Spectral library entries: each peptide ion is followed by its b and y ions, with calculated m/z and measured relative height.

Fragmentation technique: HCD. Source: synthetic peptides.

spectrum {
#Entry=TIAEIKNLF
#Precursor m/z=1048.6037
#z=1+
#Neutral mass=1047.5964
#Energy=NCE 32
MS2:
215.139		43 [b2+]
286.176		44 [b3+]
415.219		100 [b4+]
521.308		30 [y4+]
528.303		14 [b5+]
634.392		9 [y5+]
656.398		4 [b6+]
763.435		2 [y6+]
770.441		32 [b7+]
883.525		19 [b8+]
}

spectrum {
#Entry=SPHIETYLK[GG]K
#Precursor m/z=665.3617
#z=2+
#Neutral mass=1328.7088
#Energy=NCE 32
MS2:
147.113		15 [y1+]
185.092		5 [b2+]
322.151		28 [b3+]
389.251		29 [y2+]
435.235		8 [b4+]
502.335		8 [y3+]
573.319		100 [y8++]
621.846		10 [y9++]
766.446		12 [y5+]
828.389		6 [b7+]
895.488		47 [y6+]
941.473		7 [b8+]
1008.572		39 [y7+]
1145.631		12 [y8+]
}

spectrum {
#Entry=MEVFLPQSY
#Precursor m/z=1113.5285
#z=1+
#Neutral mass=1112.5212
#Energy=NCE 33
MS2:
182.081		7 [y1+]
261.090		62 [b2+]
269.113		4 [y2+]
360.159		79 [b3+]
397.172		12 [y3+]
494.225		100 [y4+]
507.227		13 [b4+]
607.309		11 [y5+]
620.311		1 [b5+]
}

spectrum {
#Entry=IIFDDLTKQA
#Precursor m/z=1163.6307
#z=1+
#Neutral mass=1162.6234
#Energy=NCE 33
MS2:
218.114		32 [y2+]
227.175		78 [b2+]
346.208		54 [y3+]
374.244		13 [b3+]
447.256		29 [y4+]
489.271		19 [b4+]
560.340		10 [y5+]
604.298		100 [b5+]
675.367		12 [y6+]
717.382		18 [b6+]
818.429		13 [b7+]
937.463		9 [y8+]
946.524		9 [b8+]
1074.583		34 [b9+]
}

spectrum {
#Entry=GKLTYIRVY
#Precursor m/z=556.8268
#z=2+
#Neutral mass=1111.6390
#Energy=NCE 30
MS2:
182.081		2 [y1+]
186.124		76 [b2+]
281.150		1 [y2+]
299.208		32 [b3+]
400.255		8 [b4+]
416.756		6 [b7++]
437.251		10 [y3+]
466.290		7 [b8++]
528.316		9 [y8++]
550.335		20 [y4+]
563.319		4 [b5+]
676.403		2 [b6+]
713.398		41 [y5+]
814.446		100 [y6+]
927.530		95 [y7+]
}